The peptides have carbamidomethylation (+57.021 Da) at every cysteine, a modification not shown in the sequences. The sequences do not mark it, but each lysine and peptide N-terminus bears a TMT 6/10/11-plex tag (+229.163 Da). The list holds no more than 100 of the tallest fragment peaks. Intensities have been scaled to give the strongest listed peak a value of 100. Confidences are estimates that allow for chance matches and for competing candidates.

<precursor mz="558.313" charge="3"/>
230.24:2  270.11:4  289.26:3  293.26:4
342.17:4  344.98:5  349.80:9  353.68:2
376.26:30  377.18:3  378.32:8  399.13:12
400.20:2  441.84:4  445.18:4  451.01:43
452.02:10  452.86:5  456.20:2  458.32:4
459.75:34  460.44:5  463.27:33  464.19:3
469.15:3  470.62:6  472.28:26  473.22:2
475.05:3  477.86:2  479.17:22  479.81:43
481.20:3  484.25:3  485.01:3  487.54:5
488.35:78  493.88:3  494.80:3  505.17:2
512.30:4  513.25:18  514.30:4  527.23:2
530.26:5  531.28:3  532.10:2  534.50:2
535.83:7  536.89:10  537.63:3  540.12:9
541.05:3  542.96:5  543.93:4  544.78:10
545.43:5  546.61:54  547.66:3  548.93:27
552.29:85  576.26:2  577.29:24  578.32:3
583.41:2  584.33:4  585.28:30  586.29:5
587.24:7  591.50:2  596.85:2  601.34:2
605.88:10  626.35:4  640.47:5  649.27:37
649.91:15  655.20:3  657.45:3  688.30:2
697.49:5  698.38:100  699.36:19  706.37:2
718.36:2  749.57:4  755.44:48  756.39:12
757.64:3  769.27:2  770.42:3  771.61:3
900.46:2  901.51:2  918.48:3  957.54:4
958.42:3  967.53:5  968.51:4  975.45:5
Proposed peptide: NQLLGPDENSK
Match confidence: confident
Other contenders: -
Formula: C66[13C]8H123N17[15N]2O24; Monoisotopic mass: 1671.9197 Da; Share of listed intensity explained: 62%; Neutral mass: 1671.917 Da; Order not fixed by the main ion series: N1-Q2, P6-D7
Peaks accounted for:
b4++	349.80
y1	376.26
y1 13C	377.18
b5++	378.32
y6++	459.75
y2	463.27
y2 13C	464.19
b2	472.28
b2 13C	473.22
y7-H2O++	479.17
y7++	488.35
y8++	544.78
b8++	548.93
prec-H2O+++	552.29
y3	577.29
y3 13C	578.32
b3	585.28
b3 13C	586.29
y9++	601.34
b9++	605.88
b10++	649.27
y4-H2O	688.30
b4	698.38
b4 13C	699.36
y4	706.37
b5	755.44
b5 13C	756.39
y6	918.48
b7	967.53
y7	975.45

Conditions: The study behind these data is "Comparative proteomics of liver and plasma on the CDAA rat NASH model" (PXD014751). The origin of the sample is Rattus norvegicus. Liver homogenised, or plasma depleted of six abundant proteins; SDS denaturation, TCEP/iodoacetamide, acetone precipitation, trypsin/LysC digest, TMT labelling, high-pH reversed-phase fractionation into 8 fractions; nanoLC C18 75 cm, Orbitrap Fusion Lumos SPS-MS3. Sample conditions: strain: Han Wistar (RjHan:WI); time: 12 weeks on diet; diet: CDAA and CSAA animals mixed in one TMT plex. Proteolysis was carried out with trypsin. The mass spectrometer used was Orbitrap Fusion Lumos, with CID as the fragmentation method. Expect fragment mass errors of up to 0.5 m/z.